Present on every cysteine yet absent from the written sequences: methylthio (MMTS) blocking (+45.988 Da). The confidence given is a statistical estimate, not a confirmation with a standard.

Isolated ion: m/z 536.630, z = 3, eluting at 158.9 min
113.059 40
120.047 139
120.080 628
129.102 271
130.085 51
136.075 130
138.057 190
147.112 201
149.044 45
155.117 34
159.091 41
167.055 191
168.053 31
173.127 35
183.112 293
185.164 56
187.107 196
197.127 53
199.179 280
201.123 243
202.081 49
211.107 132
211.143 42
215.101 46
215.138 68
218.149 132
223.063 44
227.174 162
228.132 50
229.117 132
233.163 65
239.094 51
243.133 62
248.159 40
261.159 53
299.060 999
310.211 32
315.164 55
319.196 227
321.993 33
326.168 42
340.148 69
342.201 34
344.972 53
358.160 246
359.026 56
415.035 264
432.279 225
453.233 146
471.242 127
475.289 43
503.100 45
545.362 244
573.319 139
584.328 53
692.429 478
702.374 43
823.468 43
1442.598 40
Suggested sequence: EVEIINSMFLLTAK (0.99)
Mods: none; Elemental formula: C73H122N16O22S; Monoisotopic mass: 1606.8640 Da; Intensity explained: 58%; Bond coverage: 11 of 13
Assignments:
113.059 40 ?
120.047 139 ?
120.080 628 Imm-F
129.102 271 y1-H2O
130.085 51 y1-NH3
136.075 130 ?
138.057 190 ?
147.112 201 y1
149.044 45 ?
155.117 34 ?
159.091 41 ?
167.055 191 ?
168.053 31 ?
173.127 35 ?
183.112 293 ?
185.164 56 ?
187.107 196 ?
197.127 53 int LT-H2O
199.179 280 int II-CO
201.123 243 a2
202.081 49 int NS
211.107 132 b2-H2O
211.143 42 ?
215.101 46 ?
215.138 68 int LT
218.149 132 y2
223.063 44 ?
227.174 162 int II
228.132 50 int IN
229.117 132 b2
233.163 65 int FL-CO
239.094 51 ?
243.133 62 int EI
248.159 40 ?
261.159 53 int FL
299.060 999 ?
310.211 32 ?
315.164 55 int INS
319.196 227 y3
321.993 33 ?
326.168 42 ?
340.148 69 b3-H2O
342.201 34 int VEI
344.972 53 ?
358.160 246 b3
359.026 56 ?
415.035 264 ?
432.279 225 y4
453.233 146 b4-H2O
471.242 127 b4
475.289 43 int FLLT
503.100 45 ?
545.362 244 y5
573.319 139 ?
584.328 53 b5
692.429 478 y6
702.374 43 ?
823.468 43 y7
1442.598 40 ?

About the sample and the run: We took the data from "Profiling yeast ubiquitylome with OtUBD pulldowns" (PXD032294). Derived from Saccharomyces cerevisiae. Conditions of this sample: material: whole cell lysate, affinity pulldown eluate; medium: YPD; time: mid-exponential phase. The peptides result from digestion with trypsin. These spectra were measured on Q Exactive.